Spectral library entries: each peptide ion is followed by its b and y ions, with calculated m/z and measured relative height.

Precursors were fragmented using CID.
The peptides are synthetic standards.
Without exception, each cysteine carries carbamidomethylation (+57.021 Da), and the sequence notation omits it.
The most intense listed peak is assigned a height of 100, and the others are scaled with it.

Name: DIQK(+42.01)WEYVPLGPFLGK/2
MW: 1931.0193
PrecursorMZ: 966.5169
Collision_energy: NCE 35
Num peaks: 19
357.177 1 b3
527.282 7 b4
561.340 4 y5
618.361 9 y6
713.362 8 b5
788.432 2 y13²⁺
828.498 100 y8
842.404 7 b6
852.461 6 y14²⁺
927.566 13 y9
1005.468 12 b7
1090.630 11 y10
1104.536 64 b8
1219.672 14 y11
1314.673 5 b10
1371.694 3 b11
1405.751 8 y12
1575.857 1 y13
1728.900 3 b14

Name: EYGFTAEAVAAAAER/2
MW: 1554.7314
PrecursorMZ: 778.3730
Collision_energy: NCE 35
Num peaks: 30
293.113 2 b2
304.162 9 y2
350.135 3 b3
375.199 24 y3
446.236 41 y4
479.751 1 y10²⁺
497.203 6 b4
517.273 61 y5
530.275 1 y11²⁺
588.310 100 y6
598.251 6 b5
603.809 2 y12²⁺
632.320 5 y13²⁺
669.288 11 b6
687.378 55 y7
713.852 5 y14²⁺
758.416 55 y8
798.330 6 b7
869.368 15 b8
887.458 60 y9
958.495 56 y10
968.436 26 b9
1039.473 23 b10
1059.543 79 y11
1110.510 17 b11
1181.547 13 b12
1206.611 5 y12
1252.584 4 b13
1263.633 17 y13
1381.627 3 b14

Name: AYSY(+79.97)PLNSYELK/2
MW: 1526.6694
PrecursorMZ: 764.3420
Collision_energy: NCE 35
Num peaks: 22
235.108 2 b2
260.197 2 y2
322.140 2 b3
389.239 2 y3
482.261 2 y8²⁺
552.303 5 y4
565.169 9 b4
603.776 5 y9²⁺
639.335 12 y5
647.292 68 y10²⁺
728.823 7 y11²⁺
753.378 7 y6
775.306 1 b6
866.462 2 y7
889.349 4 b7
963.515 100 y8
976.381 2 b8
1139.444 2 b9
1206.544 10 y9
1268.487 3 b10
1293.576 17 y10
1381.571 4 b11

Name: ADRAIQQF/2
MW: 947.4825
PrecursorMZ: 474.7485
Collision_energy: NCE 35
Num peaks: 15
166.086 32 y1
187.071 4 b2
294.145 21 y2
328.180 23 b6²⁺
343.172 12 b3
392.209 100 b7²⁺
414.210 11 b4
422.203 20 y3
439.230 11 y7²⁺
527.294 45 b5
535.287 18 y4
606.325 5 y5
655.352 57 b6
762.426 5 y6
783.411 30 b7

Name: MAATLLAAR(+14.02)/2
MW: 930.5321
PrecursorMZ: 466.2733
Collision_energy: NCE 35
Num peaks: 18
189.135 9 y1
203.085 25 b2
260.172 29 y2
274.122 23 b3
329.716 2 y6²⁺
331.209 56 y3
365.235 4 y7²⁺
375.170 22 b4
400.753 20 y8²⁺
444.293 100 y4
488.254 33 b5
557.377 44 y5
601.338 26 b6
658.425 38 y6
672.375 15 b7
729.462 66 y7
743.412 5 b8
800.499 21 y8

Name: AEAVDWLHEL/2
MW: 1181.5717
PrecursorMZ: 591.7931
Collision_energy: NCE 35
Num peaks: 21
201.087 24 b2
261.145 6 y2
272.124 48 b3
349.187 1 y5²⁺
371.193 18 b4
398.203 43 y3
456.235 5 y7²⁺
461.725 28 b8²⁺
486.219 13 b5
491.753 15 y8²⁺
511.287 32 y4
526.246 100 b9²⁺
556.275 22 y9²⁺
672.299 12 b6
697.367 20 y5
785.383 23 b7
812.394 72 y6
911.462 23 y7
922.442 10 b8
982.499 50 y8
1051.484 12 b9

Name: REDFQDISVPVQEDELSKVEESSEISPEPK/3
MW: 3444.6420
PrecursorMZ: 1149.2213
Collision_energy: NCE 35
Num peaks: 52
401.178 7 b3
470.261 10 y4
487.245 1 y9²⁺
548.246 2 b4
557.293 14 y5
670.377 8 y6
676.305 4 b5
729.870 5 y13²⁺
773.386 6 y14²⁺
791.332 42 b6
799.420 4 y7
829.886 2 b14²⁺
886.452 11 y8
894.408 8 b15²⁺
904.416 17 b7
951.963 4 y17²⁺
973.484 24 y9
991.448 15 b8
994.466 2 b17²⁺
1016.484 2 y18²⁺
1058.513 2 b18²⁺
1080.513 2 y19²⁺
1090.516 100 b9
1102.526 16 y10
1108.047 12 b19²⁺
1172.569 7 b20²⁺
1178.574 42 y21²⁺
1187.569 2 b10
1228.108 7 y22²⁺
1231.569 35 y11
1237.090 11 b21²⁺
1271.624 9 y23²⁺
1280.606 3 b22²⁺
1286.638 11 b11
1328.166 32 y24²⁺
1330.637 40 y12
1385.679 3 y25²⁺
1388.643 9 b24²⁺
1414.696 7 b12
1445.185 13 b25²⁺
1458.732 10 y13
1488.701 10 b26²⁺
1523.243 13 y27²⁺
1543.739 6 b13
1545.764 17 y14
1580.756 2 y28²⁺
1601.749 27 b28²⁺
1658.766 15 b14
1787.891 8 y16
1900.892 6 b16
1902.918 5 y17
1987.924 2 b17

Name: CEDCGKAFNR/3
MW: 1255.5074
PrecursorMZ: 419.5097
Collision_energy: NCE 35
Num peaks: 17
175.119 5 y1
254.137 7 y4²⁺
289.162 11 y2
290.081 14 b2
318.185 5 y5²⁺
346.696 14 y6²⁺
375.631 5 b6²⁺
405.107 32 b3
411.149 7 b7²⁺
426.711 59 y7²⁺
436.230 23 y3
484.224 100 y8²⁺
484.684 52 b8²⁺
507.267 39 y4
548.746 27 y9²⁺
565.138 9 b4
622.160 5 b5

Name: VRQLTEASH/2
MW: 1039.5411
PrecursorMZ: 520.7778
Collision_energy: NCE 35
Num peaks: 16
156.077 18 y1
243.109 15 y2
249.163 2 b4²⁺
256.177 5 b2
314.146 10 y3
384.235 3 b3
443.188 28 y4
471.244 42 y8²⁺
497.319 25 b4
544.236 12 y5
598.367 5 b5
657.320 3 y6
727.410 28 b6
785.379 8 y7
798.447 48 b7
885.479 100 b8

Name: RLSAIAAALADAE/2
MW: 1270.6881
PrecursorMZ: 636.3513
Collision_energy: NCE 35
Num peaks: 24
219.098 6 y2
334.124 9 y3
342.214 1 b7²⁺
377.732 13 b8²⁺
405.162 29 y4
428.262 3 b4
434.274 38 b9²⁺
469.793 25 b10²⁺
518.246 75 y5
527.306 89 b11²⁺
541.346 19 b5
562.825 92 b12²⁺
589.283 18 y6
612.383 14 b6
660.320 7 y7
683.420 34 b7
731.357 11 y8
754.457 100 b8
844.441 3 y9
867.541 58 b9
938.578 29 b10
1053.605 19 b11
1115.594 1 y12
1124.642 6 b12

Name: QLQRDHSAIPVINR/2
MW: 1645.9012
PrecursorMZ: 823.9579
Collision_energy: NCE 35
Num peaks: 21
402.246 4 y3
525.278 4 b9²⁺
526.310 7 b4
573.804 4 b10²⁺
598.367 35 y5
623.339 15 b11²⁺
639.357 4 y11²⁺
641.337 62 b5
703.387 5 y12²⁺
711.451 7 y6
736.902 7 b13²⁺
759.929 9 y13²⁺
778.395 9 b6
782.488 9 y7
869.520 11 y8
936.465 5 b8
1006.579 100 y9
1049.549 29 b9
1121.606 16 y10
1245.670 4 b11
1472.797 20 b13

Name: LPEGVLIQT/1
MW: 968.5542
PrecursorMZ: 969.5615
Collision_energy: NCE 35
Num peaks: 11
340.187 2 b3
397.208 2 b4
474.292 1 y4
496.277 43 b5
573.361 3 y5
609.361 92 b6
630.382 2 y6
722.445 100 b7
759.425 2 y7
850.503 89 b8
856.477 10 y8